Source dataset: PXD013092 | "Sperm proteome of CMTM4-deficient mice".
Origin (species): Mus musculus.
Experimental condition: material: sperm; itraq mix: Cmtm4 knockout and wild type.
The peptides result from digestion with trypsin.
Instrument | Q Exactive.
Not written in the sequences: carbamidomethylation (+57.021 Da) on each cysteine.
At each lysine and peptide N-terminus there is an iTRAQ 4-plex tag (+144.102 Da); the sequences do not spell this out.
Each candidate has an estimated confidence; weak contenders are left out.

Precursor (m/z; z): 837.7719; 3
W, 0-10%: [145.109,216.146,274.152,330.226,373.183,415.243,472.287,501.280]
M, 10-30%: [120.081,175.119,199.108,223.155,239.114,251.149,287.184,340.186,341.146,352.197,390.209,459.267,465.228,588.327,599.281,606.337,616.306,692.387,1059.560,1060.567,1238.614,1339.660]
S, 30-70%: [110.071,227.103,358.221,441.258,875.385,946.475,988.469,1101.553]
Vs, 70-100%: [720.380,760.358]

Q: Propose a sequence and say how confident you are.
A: AAATFNPELITHILDGSPENTR
Conf.: 99%
Close rivals: none in contention

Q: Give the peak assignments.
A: 760.358 = y7; 720.380 = b6; 988.469 = y9; 110.071 = imm. H; 227.103 = internal PE; 1101.553 = y10; 358.221 = b3; 441.258 = b4-H2O; 946.475 = b8; 875.385 = y8; 459.267 = b4; 239.114 = internal TH; 606.337 = b5; 1238.614 = y11; 340.186 = internal PEL; 588.327 = b5-H2O; 175.119 = y1; 352.197 = internal ITH; 199.108 = internal PE-CO; 1060.567 = b9 iso1; 616.306 = y5; 1059.560 = b9; 287.184 = b2; 1339.660 = y12; 223.155 = internal HI-CO; 390.209 = y3; 120.081 = imm. F; 251.149 = internal HI; 599.281 = y5-NH3; 341.146 = internal NPE; 692.387 = a6; 145.109 = intact tag; 216.146 = b1; 373.183 = y3-NH3; 330.226 = a3

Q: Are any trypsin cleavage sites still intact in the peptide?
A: No missed cleavages.